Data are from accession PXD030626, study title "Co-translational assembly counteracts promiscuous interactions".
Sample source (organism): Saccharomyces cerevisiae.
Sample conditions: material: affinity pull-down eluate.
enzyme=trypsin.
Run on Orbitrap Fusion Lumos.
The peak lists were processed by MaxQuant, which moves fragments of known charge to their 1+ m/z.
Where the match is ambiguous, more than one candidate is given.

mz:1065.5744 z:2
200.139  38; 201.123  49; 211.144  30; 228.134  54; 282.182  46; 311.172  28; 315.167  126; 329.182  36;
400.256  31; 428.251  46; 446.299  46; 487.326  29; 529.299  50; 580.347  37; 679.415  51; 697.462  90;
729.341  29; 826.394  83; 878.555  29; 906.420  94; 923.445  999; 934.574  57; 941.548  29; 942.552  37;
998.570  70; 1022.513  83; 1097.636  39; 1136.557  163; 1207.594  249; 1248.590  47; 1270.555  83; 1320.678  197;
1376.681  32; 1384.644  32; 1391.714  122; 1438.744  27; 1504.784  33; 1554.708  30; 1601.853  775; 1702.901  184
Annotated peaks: 200.139: internal NI-CO, 201.123: b2, 211.144: internal PL, 228.134: internal NI, 282.182: internal PLA, 311.172: internal NVP, 315.167: b3, 329.182: internal NIT, 400.256: a4, 428.251: b4, 529.299: b5, 580.347: internal PLALAN, 729.341: y5, 826.394: y6, 906.420: y7-NH3, 923.445: y7, 1022.513: y8, 1136.557: y9, 1207.594: y10, 1320.678: y11, 1391.714: y12, 1601.853: y14, 1702.901: y15
Top hit: TVNITPLALANVPPPMYYR, probability 99%
Modifications: none
Precursor error: -0.0 ppm
Bond coverage: 12 of 18
Protein: Elongator complex protein 1 (IKI3, Q06706)
Neutral mass: 2129.134 Da
Stretches of unproven order: T1-V2, P6-L7, P15-R19